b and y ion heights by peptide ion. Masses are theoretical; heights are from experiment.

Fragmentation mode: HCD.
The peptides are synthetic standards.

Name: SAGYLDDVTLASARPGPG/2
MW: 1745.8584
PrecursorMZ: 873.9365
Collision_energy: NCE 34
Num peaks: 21
159.076 17 b2
173.092 18 y2
216.098 36 b3
230.114 8 y3
327.166 33 y4
379.161 21 b4
483.267 14 y5
492.245 7 b5
554.305 15 y6
641.337 51 y7
712.374 68 y8
722.299 4 b7
821.368 2 b8
825.458 43 y9
926.505 100 y10
1025.574 33 y11
1140.601 34 y12
1255.628 64 y13
1368.712 35 y14
1420.707 5 b14
1588.797 2 y16

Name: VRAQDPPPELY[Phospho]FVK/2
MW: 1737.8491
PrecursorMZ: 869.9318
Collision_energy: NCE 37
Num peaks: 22
147.113 9 y1
246.181 4 y2
256.177 2 b2
327.214 2 b3
382.706 5 b7 2+
393.250 4 y3
431.233 2 b8 2+
455.272 4 b4
495.754 4 b9 2+
552.296 5 b10 2+
570.299 100 b5
636.279 5 y4
667.352 8 b6
673.811 2 b11 2+
749.363 4 y5
764.405 2 b7
975.459 6 y7
990.500 15 b9
1072.511 7 y8
1103.584 6 b10
1169.564 12 y9
1346.614 2 b11

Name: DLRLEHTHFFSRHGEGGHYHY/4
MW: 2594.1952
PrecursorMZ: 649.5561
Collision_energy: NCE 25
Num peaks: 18
182.081 18 y1
319.140 55 y2
433.230 9 b7 2+
482.203 9 y3
501.759 27 b8 2+
575.294 18 b9 2+
577.591 45 y14 3+
611.273 36 y15 3+
648.828 100 b10 2+
656.959 18 y16 3+
705.340 82 b18 3+
723.819 27 y12 2+
759.695 64 b19 3+
764.405 18 b6
797.353 55 y13 2+
805.381 9 b20 3+
865.453 9 b7
865.882 18 y14 2+

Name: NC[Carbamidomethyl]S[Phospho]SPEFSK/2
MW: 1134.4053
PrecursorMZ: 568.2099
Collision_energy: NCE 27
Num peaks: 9
147.113 41 y1
234.145 56 y2
275.081 75 b2
381.213 51 y3
442.079 10 b3
511.188 81 y8 2+
607.309 100 y5
694.341 77 y6
861.339 70 y7

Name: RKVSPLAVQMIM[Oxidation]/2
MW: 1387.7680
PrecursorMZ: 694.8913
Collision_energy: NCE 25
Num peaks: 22
166.053 46 y1
279.137 47 y2
285.203 2 b2
376.742 1 b7 2+
384.272 8 b3
410.178 25 y3
426.277 4 b8 2+
471.304 10 b4
490.306 49 b9 2+
538.236 19 y4
555.826 100 b10 2+
612.368 83 b11 2+
637.305 8 y5
681.441 10 b6
708.342 3 y6
752.478 19 b7
851.546 35 b8
918.479 5 y8
979.605 31 b9
1005.511 4 y9
1110.645 34 b10
1223.729 16 b11

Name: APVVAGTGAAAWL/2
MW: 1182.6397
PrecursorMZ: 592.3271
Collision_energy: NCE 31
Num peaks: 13
132.102 61 y1
169.097 16 b2
268.166 32 b3
318.181 76 y2
367.234 33 b4
438.271 26 b5
495.293 6 b6
596.340 11 b7
653.362 25 b8
724.399 54 b9
795.436 100 b10
866.473 98 b11
1052.552 6 b12

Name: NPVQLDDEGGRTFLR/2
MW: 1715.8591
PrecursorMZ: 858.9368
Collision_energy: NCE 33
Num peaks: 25
175.119 90 y1
212.103 54 b2
288.203 7 y2
311.171 87 b3
403.735 6 y7 2+
435.271 12 y3
439.230 39 b4
468.257 65 y8 2+
525.770 100 y9 2+
536.319 26 y4
552.314 13 b5
583.283 4 y10 2+
639.826 4 y11 2+
667.341 20 b6
703.855 14 y12 2+
753.389 30 y13 2+
782.368 24 b7
801.915 44 y14 2+
806.463 23 y7
935.506 74 y8
1050.533 37 y9
1165.560 4 y10
1181.555 4 b11
1278.644 6 y11
1542.755 12 b14

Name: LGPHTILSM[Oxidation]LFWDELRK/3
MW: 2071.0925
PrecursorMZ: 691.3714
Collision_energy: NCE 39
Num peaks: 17
147.113 32 y1
171.113 7 b2
268.166 6 b3
416.298 31 y3
483.758 6 b9 2+
506.272 21 b5
545.341 44 y4
619.356 29 b6
660.367 56 y5
732.440 19 b7
819.472 13 b8
846.447 100 y6
966.508 28 b9
993.515 54 y7
1079.592 6 b10
1106.599 15 y8
1226.660 8 b11

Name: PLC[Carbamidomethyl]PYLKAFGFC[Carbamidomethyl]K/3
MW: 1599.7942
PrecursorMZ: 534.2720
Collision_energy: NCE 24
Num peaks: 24
147.113 4 y1
211.144 22 b2
307.143 5 y2
365.173 3 y6 2+
371.175 23 b3
429.221 8 y7 2+
454.212 2 y3
472.257 9 b8 2+
485.763 2 y8 2+
511.233 14 y4
545.791 2 b9 2+
567.294 4 y9 2+
615.821 51 y10 2+
631.291 9 b5
658.302 18 y5
695.836 100 y11 2+
727.852 1 b12 2+
729.339 30 y6
744.375 19 b6
752.378 31 y12 2+
857.434 9 y7
872.470 3 b7
970.518 2 y8
1230.634 3 y10

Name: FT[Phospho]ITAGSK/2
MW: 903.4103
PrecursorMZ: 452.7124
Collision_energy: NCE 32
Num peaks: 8
147.113 15 y1
234.145 15 y2
291.166 36 y3
329.090 5 b2
362.203 42 y4
463.251 100 y5
576.335 57 y6
757.349 2 y7